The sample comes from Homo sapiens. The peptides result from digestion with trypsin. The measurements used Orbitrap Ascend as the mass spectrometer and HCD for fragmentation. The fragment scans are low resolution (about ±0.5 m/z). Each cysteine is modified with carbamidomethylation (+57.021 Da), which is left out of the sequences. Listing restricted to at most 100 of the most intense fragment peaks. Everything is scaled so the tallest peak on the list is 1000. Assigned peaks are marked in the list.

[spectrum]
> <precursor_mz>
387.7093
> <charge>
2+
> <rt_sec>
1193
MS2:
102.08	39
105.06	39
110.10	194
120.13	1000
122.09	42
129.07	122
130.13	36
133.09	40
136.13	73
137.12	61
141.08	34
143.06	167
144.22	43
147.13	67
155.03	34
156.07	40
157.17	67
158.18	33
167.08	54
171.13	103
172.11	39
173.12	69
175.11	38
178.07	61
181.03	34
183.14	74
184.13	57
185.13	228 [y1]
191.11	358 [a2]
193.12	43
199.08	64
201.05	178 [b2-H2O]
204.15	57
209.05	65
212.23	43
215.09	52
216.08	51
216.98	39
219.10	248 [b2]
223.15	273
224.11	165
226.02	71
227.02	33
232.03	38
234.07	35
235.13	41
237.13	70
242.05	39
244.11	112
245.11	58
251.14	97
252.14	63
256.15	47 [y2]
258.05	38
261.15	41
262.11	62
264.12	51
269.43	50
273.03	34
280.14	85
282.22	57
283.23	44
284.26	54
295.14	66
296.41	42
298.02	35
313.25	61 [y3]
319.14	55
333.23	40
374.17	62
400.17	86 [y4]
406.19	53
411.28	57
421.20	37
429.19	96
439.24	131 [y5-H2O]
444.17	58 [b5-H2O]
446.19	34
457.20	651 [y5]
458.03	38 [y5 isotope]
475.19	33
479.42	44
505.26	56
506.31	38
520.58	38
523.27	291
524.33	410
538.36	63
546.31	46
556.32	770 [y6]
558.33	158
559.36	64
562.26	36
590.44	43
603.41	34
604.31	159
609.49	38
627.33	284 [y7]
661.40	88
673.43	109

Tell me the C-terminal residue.
R, arginine.

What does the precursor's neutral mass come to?
Using (m/z − 1.00728) × 2, the mass is 773.404 Da.

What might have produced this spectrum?
FAVGSGAR[Label:13C(6)15N(4)]
Probability correct: 0.99

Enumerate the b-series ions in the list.
b2.

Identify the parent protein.
Actin-related protein 2/3 complex subunit 1A (ARPC1A, Q92747), residues 111 to 118.